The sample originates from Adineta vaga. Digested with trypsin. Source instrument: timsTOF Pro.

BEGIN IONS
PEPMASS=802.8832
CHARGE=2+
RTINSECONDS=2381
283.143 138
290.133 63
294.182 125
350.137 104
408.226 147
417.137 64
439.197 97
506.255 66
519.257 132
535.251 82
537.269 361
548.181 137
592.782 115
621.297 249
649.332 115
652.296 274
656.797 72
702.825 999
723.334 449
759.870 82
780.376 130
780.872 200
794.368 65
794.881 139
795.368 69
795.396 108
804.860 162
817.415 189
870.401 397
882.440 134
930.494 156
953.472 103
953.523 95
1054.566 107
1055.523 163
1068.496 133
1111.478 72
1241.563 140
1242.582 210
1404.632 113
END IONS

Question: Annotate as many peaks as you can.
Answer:
294.182: y2 +FK
408.226: y3 +N
537.269: y4 +E
652.296: y5 +D
723.334: y6 +A
870.401: y7 +F
1055.523: y8 +K(+57.02)
592.782: y9(2+) +E
1241.563: y10 +G
621.297: y10(2+)
1404.632: y11 +Y
702.825: y11(2+)
882.440: b7
953.472: b8 +A
1068.496: b9 +D
519.257: y4-H2O
794.368: precursor-NH3(2+)
350.137: int. YGE
535.251: int. YGEK(+57.02)

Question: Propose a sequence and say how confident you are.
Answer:
1. SIYGEK(+57.02)FADENFK - 0.90

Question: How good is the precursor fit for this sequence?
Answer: The theoretical value, m/z 802.8832, yields a relative error of 0.0 ppm.

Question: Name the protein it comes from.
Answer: Peptidyl-prolyl cis-trans isomerase (EDS130_LOCUS12117, A0A816D7C0, Adineta ricciae), residues 77 to 89 (not unique: other genes encoding it, 2).